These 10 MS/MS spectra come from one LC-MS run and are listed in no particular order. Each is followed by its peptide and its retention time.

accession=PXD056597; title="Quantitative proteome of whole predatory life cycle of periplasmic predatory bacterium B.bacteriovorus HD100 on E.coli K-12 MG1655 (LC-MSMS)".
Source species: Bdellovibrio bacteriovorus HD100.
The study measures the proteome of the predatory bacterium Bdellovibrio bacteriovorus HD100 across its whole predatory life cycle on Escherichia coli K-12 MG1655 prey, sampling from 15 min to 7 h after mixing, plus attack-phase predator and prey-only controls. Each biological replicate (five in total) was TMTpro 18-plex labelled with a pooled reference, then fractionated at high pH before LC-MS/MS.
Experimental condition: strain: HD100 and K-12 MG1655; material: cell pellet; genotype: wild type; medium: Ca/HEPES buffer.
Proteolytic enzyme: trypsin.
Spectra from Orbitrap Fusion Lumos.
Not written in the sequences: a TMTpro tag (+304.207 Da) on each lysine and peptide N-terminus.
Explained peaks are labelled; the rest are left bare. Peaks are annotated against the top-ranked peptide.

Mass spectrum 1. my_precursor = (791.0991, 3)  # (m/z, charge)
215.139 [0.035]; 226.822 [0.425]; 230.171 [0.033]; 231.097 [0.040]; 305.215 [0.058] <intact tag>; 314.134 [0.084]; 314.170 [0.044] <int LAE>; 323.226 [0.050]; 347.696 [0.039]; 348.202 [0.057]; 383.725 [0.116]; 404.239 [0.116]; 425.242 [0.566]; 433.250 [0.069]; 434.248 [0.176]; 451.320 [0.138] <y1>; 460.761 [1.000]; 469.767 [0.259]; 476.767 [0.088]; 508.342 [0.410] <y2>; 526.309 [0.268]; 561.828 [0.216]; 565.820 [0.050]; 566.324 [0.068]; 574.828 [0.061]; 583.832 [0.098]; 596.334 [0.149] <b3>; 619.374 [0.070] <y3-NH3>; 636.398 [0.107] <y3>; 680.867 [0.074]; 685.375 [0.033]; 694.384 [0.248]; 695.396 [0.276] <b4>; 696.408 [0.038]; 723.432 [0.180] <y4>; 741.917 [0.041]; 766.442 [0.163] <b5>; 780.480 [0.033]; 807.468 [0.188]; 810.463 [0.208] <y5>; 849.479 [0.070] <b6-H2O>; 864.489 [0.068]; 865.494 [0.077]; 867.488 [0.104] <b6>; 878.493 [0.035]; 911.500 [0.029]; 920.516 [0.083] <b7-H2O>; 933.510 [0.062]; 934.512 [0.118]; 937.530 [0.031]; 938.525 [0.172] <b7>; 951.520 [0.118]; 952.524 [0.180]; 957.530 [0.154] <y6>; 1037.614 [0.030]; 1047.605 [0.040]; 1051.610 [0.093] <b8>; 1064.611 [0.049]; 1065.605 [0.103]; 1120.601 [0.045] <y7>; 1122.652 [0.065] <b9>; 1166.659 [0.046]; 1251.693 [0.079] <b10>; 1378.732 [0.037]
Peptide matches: {"GAYVATALAEYFSSQGK": "99%"}
RT: 90.1 min

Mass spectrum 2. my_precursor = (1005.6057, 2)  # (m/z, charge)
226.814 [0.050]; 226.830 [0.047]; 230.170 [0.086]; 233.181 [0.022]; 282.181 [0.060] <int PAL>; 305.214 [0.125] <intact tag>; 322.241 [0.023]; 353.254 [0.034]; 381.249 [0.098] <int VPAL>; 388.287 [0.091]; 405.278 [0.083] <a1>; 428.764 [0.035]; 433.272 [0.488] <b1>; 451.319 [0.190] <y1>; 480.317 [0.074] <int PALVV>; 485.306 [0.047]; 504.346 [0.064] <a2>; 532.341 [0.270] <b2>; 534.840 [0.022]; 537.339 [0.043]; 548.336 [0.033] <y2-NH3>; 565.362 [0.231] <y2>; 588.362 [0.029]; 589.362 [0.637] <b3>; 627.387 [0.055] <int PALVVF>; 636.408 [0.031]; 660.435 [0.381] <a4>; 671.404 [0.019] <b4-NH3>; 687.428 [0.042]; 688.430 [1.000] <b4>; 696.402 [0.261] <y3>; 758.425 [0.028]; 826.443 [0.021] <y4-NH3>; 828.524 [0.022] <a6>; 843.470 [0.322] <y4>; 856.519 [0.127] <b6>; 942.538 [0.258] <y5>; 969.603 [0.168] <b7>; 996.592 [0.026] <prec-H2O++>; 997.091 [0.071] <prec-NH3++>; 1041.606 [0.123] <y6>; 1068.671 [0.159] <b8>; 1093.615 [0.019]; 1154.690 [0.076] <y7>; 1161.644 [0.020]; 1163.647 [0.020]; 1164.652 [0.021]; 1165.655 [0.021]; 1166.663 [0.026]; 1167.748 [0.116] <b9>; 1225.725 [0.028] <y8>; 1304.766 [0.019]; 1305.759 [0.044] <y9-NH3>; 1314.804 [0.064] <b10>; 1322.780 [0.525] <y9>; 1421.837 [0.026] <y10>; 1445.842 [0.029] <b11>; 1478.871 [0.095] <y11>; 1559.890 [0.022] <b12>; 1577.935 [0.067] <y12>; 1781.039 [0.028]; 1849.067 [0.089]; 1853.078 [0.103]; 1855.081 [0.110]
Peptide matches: {"QVGVPALVVFMNK": "99%"}
RT: 89.9 min

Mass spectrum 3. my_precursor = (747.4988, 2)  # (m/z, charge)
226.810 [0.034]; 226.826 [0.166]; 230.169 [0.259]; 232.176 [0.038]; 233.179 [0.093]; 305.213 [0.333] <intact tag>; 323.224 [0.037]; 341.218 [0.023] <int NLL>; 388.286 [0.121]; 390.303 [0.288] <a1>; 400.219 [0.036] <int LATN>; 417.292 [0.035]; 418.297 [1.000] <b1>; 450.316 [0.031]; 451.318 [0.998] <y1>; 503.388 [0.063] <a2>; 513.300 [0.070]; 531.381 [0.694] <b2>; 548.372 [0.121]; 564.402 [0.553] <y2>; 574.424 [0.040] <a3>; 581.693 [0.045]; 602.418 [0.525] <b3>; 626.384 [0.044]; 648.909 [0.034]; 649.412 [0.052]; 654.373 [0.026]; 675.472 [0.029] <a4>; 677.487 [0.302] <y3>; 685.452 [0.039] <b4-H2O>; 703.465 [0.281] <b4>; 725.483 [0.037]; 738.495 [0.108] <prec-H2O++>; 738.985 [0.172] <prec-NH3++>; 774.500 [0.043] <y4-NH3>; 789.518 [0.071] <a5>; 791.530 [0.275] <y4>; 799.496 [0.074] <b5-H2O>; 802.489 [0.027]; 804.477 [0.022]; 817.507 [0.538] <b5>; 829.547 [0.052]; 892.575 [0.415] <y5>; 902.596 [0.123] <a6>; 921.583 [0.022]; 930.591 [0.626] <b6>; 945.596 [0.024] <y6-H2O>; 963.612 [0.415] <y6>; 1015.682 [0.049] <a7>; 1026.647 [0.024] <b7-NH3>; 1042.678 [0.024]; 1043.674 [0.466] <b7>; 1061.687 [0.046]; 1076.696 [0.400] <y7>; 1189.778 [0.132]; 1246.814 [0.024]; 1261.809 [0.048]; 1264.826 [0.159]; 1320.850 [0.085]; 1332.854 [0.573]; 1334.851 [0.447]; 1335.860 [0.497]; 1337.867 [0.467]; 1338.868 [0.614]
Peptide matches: {"LLATNLLK": "99%"}
RT: 83.6 min

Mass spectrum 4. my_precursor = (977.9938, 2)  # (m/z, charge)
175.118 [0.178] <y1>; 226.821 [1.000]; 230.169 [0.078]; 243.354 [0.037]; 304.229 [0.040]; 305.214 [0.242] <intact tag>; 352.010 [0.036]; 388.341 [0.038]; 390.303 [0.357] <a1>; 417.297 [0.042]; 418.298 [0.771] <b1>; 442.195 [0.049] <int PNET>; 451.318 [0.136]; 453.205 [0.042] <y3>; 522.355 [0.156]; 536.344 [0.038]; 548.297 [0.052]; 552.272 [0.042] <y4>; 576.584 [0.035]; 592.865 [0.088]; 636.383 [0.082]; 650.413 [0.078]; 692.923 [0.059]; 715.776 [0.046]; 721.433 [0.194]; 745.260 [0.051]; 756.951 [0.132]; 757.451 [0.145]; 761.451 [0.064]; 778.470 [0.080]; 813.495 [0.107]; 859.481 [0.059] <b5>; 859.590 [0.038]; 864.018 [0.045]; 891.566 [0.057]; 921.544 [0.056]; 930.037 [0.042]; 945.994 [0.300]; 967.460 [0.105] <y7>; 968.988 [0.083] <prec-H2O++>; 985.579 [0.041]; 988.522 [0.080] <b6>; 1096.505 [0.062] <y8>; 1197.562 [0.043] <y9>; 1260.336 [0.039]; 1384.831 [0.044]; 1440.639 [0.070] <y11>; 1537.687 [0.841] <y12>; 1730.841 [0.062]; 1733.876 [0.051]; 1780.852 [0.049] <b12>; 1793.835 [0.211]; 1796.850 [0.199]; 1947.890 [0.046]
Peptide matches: {"LPNETEWTQVYDR": "99%"}
RT: 71.6 min

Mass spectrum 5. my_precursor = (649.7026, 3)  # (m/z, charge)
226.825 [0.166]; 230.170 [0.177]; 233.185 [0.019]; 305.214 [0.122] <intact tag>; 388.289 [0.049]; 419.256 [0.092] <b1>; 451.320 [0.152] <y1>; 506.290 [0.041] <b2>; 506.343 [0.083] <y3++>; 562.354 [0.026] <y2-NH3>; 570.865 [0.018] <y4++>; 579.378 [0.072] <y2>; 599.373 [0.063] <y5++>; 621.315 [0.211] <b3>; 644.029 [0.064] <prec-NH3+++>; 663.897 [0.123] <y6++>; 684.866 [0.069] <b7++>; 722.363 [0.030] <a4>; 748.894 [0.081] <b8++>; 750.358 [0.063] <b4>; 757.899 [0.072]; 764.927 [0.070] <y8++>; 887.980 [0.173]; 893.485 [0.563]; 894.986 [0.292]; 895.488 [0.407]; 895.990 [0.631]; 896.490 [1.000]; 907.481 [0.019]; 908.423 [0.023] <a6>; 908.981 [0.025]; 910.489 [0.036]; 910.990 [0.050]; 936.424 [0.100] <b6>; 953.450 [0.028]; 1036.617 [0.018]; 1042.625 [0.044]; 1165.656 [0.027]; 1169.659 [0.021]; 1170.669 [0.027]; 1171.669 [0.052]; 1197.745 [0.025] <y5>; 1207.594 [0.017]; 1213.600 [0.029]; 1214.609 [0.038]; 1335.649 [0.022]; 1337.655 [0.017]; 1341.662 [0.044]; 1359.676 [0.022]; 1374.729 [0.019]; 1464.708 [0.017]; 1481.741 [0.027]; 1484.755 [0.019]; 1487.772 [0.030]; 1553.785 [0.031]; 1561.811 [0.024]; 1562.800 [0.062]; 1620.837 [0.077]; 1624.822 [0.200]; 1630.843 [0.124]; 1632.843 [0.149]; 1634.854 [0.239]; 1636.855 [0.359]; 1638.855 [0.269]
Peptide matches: {"NSDEGEKQK": "99%"}
RT: 33.7 min

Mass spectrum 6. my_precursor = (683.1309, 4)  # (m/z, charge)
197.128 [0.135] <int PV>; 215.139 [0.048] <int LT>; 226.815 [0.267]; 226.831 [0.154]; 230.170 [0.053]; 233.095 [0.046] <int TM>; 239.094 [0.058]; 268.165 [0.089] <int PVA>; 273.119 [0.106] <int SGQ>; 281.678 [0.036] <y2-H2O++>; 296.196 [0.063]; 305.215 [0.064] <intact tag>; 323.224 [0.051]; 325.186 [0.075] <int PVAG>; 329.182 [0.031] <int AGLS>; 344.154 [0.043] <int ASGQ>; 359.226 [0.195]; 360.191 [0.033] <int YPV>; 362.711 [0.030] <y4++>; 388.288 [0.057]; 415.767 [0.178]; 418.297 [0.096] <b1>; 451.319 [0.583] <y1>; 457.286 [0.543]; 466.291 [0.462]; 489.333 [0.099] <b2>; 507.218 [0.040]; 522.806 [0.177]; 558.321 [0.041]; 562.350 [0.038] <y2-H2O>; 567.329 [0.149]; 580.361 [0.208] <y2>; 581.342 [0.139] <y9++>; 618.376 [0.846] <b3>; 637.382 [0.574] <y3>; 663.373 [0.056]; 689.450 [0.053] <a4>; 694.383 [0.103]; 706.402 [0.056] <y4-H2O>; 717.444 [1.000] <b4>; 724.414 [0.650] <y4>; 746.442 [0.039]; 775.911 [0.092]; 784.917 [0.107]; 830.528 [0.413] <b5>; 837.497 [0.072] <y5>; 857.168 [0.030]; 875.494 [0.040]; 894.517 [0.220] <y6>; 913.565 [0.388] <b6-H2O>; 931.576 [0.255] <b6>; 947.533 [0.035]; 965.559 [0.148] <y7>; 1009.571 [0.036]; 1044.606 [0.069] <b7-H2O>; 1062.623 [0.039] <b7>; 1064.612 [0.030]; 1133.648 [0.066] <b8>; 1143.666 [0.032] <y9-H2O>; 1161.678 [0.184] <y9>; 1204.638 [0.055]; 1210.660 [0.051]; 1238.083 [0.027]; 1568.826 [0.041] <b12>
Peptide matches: {"LAEVLTMASGQYPVAGLSGEK": "99%"}
RT: 89.7 min

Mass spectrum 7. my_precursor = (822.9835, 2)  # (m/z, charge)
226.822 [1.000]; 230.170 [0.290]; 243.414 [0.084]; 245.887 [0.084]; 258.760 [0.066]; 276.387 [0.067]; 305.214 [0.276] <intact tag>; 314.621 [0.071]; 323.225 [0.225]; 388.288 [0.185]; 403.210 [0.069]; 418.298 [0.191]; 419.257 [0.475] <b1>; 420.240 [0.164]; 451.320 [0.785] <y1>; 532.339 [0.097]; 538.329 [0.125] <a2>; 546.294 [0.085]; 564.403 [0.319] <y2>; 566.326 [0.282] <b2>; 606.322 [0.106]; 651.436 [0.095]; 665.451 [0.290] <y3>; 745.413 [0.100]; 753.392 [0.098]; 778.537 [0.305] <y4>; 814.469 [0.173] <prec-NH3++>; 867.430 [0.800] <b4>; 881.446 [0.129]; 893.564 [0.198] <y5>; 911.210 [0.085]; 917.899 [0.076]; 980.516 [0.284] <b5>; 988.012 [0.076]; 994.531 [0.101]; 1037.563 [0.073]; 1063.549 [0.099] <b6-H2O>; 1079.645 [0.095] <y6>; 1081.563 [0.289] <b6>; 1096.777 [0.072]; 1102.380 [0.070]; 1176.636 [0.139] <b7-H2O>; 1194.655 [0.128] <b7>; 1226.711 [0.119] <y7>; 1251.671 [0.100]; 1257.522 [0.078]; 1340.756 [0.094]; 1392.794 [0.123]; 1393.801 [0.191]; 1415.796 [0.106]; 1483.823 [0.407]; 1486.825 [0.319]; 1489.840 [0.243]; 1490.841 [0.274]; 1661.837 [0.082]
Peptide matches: {"NFWDLTLK": "99%"}
RT: 86.9 min

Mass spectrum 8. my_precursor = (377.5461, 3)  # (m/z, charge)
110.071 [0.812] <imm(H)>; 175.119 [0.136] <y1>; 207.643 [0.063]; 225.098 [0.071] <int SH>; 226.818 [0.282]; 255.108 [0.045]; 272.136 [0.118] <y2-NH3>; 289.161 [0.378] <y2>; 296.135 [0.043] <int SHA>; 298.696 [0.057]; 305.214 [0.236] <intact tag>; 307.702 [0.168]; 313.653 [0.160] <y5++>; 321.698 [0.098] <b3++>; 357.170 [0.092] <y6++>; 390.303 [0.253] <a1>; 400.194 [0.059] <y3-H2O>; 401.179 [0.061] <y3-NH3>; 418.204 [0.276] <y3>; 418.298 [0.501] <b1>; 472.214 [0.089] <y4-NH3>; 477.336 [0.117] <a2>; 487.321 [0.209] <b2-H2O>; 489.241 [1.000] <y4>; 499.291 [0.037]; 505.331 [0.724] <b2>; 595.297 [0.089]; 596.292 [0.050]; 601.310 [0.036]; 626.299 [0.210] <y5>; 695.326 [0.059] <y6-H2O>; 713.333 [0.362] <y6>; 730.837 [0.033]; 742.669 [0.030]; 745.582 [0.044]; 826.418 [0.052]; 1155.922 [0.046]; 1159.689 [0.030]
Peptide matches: {"ISHAENR": "99%"}
RT: 23.4 min

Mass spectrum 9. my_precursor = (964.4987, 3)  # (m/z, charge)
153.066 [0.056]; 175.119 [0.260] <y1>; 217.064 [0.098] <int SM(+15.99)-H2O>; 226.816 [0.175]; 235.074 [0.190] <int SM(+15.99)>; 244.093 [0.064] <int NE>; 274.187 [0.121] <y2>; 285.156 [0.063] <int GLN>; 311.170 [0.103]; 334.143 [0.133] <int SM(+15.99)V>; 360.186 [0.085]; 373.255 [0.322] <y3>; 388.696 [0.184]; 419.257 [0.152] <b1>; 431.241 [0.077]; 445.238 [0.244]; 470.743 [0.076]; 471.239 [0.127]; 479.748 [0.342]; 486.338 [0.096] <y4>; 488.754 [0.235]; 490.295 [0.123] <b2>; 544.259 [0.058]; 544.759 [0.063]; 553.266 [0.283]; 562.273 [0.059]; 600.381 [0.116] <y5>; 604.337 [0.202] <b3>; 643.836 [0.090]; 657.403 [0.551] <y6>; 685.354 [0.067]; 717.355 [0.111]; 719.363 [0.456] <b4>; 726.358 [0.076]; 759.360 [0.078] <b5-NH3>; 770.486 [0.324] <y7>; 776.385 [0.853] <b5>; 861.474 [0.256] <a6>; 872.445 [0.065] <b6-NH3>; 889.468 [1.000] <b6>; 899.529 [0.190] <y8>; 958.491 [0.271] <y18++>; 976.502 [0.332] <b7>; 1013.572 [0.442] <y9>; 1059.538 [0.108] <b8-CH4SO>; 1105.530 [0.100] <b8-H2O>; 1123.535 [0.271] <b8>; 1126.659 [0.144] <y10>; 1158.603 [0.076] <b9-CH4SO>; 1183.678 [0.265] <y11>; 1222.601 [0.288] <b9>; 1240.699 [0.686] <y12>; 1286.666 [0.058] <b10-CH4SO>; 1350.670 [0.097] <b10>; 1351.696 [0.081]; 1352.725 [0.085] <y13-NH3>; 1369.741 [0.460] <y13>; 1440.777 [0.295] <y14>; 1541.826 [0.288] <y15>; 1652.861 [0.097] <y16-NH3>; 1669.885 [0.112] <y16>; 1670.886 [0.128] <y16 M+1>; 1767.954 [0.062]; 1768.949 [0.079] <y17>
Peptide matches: {"NANDGISM(+15.99)VQTAEGGLNEIGNIVVR": "99%"}
RT: 81.0 min

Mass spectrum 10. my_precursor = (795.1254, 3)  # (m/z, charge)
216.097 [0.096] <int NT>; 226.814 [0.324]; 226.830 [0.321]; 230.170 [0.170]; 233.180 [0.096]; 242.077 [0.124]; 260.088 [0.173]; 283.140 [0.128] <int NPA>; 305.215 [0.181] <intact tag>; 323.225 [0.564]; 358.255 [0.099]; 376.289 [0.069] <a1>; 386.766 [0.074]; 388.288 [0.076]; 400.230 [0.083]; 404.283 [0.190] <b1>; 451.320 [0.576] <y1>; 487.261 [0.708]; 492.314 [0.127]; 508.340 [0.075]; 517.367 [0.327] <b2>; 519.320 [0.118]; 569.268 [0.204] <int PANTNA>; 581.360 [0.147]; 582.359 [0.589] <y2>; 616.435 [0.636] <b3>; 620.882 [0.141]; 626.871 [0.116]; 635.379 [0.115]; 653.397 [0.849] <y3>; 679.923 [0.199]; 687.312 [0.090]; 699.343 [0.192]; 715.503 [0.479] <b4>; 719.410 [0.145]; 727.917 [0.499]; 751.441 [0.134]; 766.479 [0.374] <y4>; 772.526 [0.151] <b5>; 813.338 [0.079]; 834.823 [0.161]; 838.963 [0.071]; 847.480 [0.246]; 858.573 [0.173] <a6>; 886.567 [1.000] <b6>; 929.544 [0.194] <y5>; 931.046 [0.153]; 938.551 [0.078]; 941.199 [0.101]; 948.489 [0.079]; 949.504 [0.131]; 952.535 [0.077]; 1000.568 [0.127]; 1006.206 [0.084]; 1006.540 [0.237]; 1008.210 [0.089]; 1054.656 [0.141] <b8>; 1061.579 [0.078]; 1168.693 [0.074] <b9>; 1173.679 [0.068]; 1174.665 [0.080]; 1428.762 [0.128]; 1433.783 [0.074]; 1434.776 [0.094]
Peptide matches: {"VLVVGNPANTNAYIAMK": "99%"}
RT: 81.5 min